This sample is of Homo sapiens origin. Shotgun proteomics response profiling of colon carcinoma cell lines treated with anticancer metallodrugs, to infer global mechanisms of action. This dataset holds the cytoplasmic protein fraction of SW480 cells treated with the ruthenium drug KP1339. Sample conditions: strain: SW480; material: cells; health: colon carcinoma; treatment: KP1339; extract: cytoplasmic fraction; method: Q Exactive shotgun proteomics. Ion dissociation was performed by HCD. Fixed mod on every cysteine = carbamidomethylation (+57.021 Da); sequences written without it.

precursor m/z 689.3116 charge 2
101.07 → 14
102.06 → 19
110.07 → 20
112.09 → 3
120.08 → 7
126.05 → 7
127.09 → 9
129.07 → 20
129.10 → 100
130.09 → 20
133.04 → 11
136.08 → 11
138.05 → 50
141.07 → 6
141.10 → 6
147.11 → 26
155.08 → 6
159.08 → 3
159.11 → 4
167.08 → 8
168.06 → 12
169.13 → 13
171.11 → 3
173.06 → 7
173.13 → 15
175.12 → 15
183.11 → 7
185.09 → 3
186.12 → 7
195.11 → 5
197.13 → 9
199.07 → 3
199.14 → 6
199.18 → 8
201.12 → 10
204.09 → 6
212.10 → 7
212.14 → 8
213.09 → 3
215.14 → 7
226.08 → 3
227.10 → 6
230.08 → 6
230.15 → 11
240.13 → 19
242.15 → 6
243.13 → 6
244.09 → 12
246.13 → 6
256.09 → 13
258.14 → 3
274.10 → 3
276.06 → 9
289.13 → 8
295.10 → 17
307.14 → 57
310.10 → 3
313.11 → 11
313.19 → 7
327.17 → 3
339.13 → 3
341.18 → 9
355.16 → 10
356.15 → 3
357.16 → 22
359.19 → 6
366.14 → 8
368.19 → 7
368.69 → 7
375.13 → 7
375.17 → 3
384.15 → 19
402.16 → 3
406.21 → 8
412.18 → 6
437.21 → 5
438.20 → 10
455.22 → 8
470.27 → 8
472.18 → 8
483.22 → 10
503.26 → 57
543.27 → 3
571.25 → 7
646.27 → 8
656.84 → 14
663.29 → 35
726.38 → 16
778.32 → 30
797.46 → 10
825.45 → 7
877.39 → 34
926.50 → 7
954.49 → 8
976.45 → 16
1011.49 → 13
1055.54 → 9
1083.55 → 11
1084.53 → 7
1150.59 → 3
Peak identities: y1+ +K = 147.11 | y2+ +C = 307.14 | y3+ +V = 406.21 | y4+ +P = 503.26 | y5+ +C = 663.29 | y6+ +D = 778.32 | y7+ +V = 877.39 | y8+ +V = 976.45 | b2+ +AG = 129.07 | b3+ +D = 244.09 | b5+ +GT = 402.16 | y1-H2O+ = 129.10 | y1-NH3+ = 130.09 | y2-H2O+ = 289.13 | y5-NH3+ = 646.27 | b3-H2O+ = 226.08 | b5-H2O+ = 384.15 | b6-H2O+ = 483.22 | a2+ = 101.07 | GDG internal = 230.08 | GTV-H2O internal = 240.13 | DGT-H2O internal = 256.09 | GTV internal = 258.14 | DGT internal = 274.10 | CPV internal = 357.16 | VDC internal = 375.13 | VDCP internal = 472.18 | Imm-C(cam) = 133.04
Top hit: AGDGTVVDCPVCK
Probability: 0.99
Also possible: none
Molecular formula: C55H92N16O21S2
Precursor error: +1.6 ppm
Taxon: Homo sapiens
Measured neutral mass: 1376.609 Da